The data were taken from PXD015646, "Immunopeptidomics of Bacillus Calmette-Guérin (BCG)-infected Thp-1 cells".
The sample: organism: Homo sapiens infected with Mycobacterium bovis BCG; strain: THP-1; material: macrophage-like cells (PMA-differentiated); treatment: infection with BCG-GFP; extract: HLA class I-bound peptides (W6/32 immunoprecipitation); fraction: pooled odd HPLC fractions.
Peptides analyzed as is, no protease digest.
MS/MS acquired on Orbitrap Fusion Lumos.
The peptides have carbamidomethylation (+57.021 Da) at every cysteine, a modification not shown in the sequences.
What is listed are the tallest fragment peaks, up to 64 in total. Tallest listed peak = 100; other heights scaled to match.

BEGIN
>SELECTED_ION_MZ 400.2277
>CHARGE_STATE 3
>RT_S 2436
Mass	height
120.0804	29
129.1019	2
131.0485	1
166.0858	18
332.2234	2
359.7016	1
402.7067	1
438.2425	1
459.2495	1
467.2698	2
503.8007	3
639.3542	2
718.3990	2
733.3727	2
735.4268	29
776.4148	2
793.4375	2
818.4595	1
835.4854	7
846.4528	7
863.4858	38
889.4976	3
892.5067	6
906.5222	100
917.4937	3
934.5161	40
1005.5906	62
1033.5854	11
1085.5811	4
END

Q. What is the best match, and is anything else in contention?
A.
* LPRPRDQAVF: 99%

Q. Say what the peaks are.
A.
| m/z | ion |
|---|---|
| 120.08 | Imm-F |
| 166.09 | y1+ |
| 359.70 | b6-NH3++ |
| 459.25 | b8-NH3++ |
| 718.40 | b6-NH3+ |
| 735.43 | b6+ |
| 835.49 | a7+ |
| 846.45 | b7-NH3+ |
| 863.49 | b7+ |
| 906.52 | a8+ |
| 917.49 | b8-NH3+ |
| 934.52 | b8+ |
| 1005.59 | a9+ |
| 1033.59 | b9+ |
| 1085.58 | y9+ |

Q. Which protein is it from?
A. Major vault protein (MVP, Q14764, Homo sapiens), residues 619 to 628.